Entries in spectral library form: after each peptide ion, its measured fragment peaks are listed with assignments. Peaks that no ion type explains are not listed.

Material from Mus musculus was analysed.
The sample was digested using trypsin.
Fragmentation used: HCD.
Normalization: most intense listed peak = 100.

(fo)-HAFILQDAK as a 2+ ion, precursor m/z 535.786
101.071 Th / 11 [immonium Q]
110.071 Th / 28 [immonium H]
120.081 Th / 21 [immonium F]
129.102 Th / 72 [y1-H2O]
130.086 Th / 37 [y1-NH3]
138.066 Th / 5 [a1]
147.113 Th / 100 [y1]
166.061 Th / 43 [b1]
209.103 Th / 14 [a2]
218.150 Th / 23 [y2]
219.088 Th / 6 [b2-H2O]
237.098 Th / 32 [b2]
244.093 Th / 4 [internal QD]
333.177 Th / 8 [y3]
356.172 Th / 6 [a3]
357.177 Th / 6 [internal LQD]
384.167 Th / 19 [b3]
461.237 Th / 6 [y4]
469.256 Th / 4 [a4]
479.240 Th / 5 [b4-H2O]
497.252 Th / 9 [b4]
526.781 Th / 10 [precursor-H2O 2+]
574.320 Th / 11 [y5]
592.324 Th / 4 [b5-H2O]
610.334 Th / 4 [b5]
687.405 Th / 9 [y6]
816.460 Th / 6 [y7-H2O]
834.473 Th / 18 [y7]
835.411 Th / 7 [b7-H2O]
905.511 Th / 10 [y8]
Reliability: fairly high, 90%

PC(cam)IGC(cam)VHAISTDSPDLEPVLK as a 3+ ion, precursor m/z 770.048
102.055 Th / 26 [immonium E]
110.071 Th / 63 [immonium H]
129.102 Th / 63 [y1-H2O]
130.086 Th / 16 [y1-NH3]
133.043 Th / 23 [immonium C(cam)]
147.113 Th / 43 [y1]
169.133 Th / 16 [internal PV-CO]
185.092 Th / 13 [internal SP]
197.128 Th / 21 [internal PV]
213.087 Th / 30 [internal PD]
230.095 Th / 40 [a2]
258.090 Th / 81 [b2]
260.197 Th / 32 [y2]
412.680 Th / 97 [b7 2+]
448.199 Th / 75 [b8 2+]
455.213 Th / 14 [internal PDLE]
455.765 Th / 14 [y8 2+]
456.318 Th / 100 [y4]
504.741 Th / 17 [b9 2+]
656.293 Th / 25 [b12 2+]
687.293 Th / 16 [b6]
698.445 Th / 19 [y6]
805.850 Th / 32 [b15 2+]
895.390 Th / 20 [b8]
910.523 Th / 42 [y8]
997.553 Th / 26 [y9]
1008.472 Th / 13 [b9]
1106.042 Th / 17 [y20 2+]
1112.581 Th / 14 [y10]
1213.626 Th / 16 [y11]
1300.662 Th / 52 [y12]
1413.750 Th / 24 [y13]
1484.780 Th / 15 [y14]
Reliability: high, 99%

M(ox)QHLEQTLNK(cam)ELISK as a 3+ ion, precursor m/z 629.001
101.071 Th / 28 [immonium Q]
110.072 Th / 32 [immonium H]
129.103 Th / 63 [y1-H2O]
130.087 Th / 38 [y1-NH3]
147.113 Th / 55 [y1]
212.103 Th / 10 [b2-CH4SO]
216.135 Th / 28 [y2-H2O]
223.156 Th / 9 [internal HL-CO]
234.145 Th / 100 [y2]
251.151 Th / 15 [internal HL]
276.102 Th / 16 [b2]
347.230 Th / 16 [y3]
349.163 Th / 11 [b3-CH4SO]
387.740 Th / 9 [y6 2+]
392.178 Th / 16 [b6 2+]
413.161 Th / 23 [b3]
429.210 Th / 9 [internal NK(cam)E]
433.696 Th / 16 [b7-H2O 2+]
442.702 Th / 13 [b7 2+]
444.762 Th / 13 [y7 2+]
460.314 Th / 17 [y4]
526.245 Th / 16 [b4]
537.304 Th / 14 [y13 3+]
542.295 Th / 14 [internal LNK(cam)E]
589.357 Th / 20 [y5]
591.292 Th / 9 [b5-CH4SO]
607.668 Th / 15 [precursor-CH4SO 3+]
622.999 Th / 10 [precursor-H2O 3+]
623.329 Th / 17 [precursor-NH3 3+]
655.289 Th / 31 [b5]
704.834 Th / 12 [b11-NH3 2+]
713.346 Th / 52 [b11 2+]
736.923 Th / 11 [y12 2+]
761.375 Th / 11 [b12-NH3 2+]
769.888 Th / 31 [b12 2+]
774.475 Th / 27 [y6]
783.348 Th / 30 [b6]
805.452 Th / 41 [y13 2+]
866.385 Th / 27 [b7-H2O]
884.396 Th / 30 [b7]
888.518 Th / 63 [y7]
997.482 Th / 10 [b8]
1001.602 Th / 18 [y8]
1102.649 Th / 11 [y9]
1111.523 Th / 11 [b9]
Reliability: fairly high, 90%